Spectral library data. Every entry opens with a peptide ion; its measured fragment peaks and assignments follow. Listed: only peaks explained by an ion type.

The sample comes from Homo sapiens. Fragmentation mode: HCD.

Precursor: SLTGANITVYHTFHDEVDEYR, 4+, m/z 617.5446
136.076, 0.04 = imm. Y; 159.077, 0.10 = internal TG; 173.129, 1.00 = a2; 186.087, 0.03 = internal AN; 201.124, 0.26 = b2;
230.114, 0.05 = internal TGA; 243.110, 0.05 = internal GAN; 302.171, 0.05 = b3; 338.183, 0.26 = y2; 344.157, 0.10 = internal TGAN;
412.220, 0.08 = b5-H2O; 467.226, 0.12 = y3; 526.263, 0.04 = b6-H2O; 582.254, 0.10 = y4; 613.043, 0.11 = prec-H2O^4;
613.293, 0.11 = prec-NH3^4; 613.544, 0.11 = prec-NH3^4+i; 639.349, 0.06 = b7-H2O; 655.788, 0.04 = y10^2; 681.322, 0.07 = y5;
722.669, 0.07 = y18^3; 724.316, 0.09 = y11^2; 756.352, 0.18 = y19^3; 805.849, 0.15 = y12^2; 810.364, 0.07 = y6;
855.384, 0.10 = y13^2; 896.903, 0.04 = y14-H2O^2; 905.908, 0.39 = y14^2; 925.391, 0.08 = y7; 962.447, 0.07 = y15^2;
1019.473, 0.05 = y16^2; 1062.449, 0.04 = y8; 1310.572, 0.04 = y10
Conf.: high, 99%